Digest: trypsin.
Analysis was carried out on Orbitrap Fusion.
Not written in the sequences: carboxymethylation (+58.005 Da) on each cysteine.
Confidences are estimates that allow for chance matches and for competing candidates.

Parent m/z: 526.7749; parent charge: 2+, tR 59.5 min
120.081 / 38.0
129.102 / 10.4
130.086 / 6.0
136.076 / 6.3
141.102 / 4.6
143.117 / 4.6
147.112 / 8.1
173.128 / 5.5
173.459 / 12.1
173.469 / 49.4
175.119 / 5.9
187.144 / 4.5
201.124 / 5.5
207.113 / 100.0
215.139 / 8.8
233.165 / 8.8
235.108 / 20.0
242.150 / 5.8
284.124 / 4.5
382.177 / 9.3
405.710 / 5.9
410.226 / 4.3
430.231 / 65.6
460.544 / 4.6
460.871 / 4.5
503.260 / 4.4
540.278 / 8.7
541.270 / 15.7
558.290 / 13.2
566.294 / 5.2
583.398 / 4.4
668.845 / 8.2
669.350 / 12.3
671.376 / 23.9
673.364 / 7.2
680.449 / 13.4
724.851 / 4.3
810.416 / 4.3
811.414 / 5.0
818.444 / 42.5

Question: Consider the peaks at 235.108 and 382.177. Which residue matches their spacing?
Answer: A residue mass of 147.068, that of phenylalanine (F), matches the observed gap of 147.069.

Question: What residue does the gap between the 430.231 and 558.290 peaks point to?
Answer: Between the peaks lies a gap of 128.059, matching glutamine (Q), for which the residue mass is 128.059.

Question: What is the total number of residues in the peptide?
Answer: 9 amino acid residues.

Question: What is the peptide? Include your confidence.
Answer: SFFLQPGEK
Chance of being right: 0.99
Could also be: n/a

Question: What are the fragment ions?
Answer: 120.081 = imm(F), 129.102 = y1-18, 130.086 = y1-17, 147.112 = y1, 207.113 = a2, 235.108 = b2, 242.150 = int LQ, 284.124 = int PGE, 382.177 = b3, 430.231 = y4, 540.278 = y5-18, 558.290 = y5, 671.376 = y6, 818.444 = y7

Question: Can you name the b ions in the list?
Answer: b2 and b3.

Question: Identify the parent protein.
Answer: Major vault protein (MVP, A0A4X1TW99), residues 307 to 315 (not unique: other genes encoding it, 6).

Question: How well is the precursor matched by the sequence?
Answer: m/z calculated: 526.7742. Resulting error: +1.3 ppm.

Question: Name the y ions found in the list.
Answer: y1, y4, y5, y6 and y7.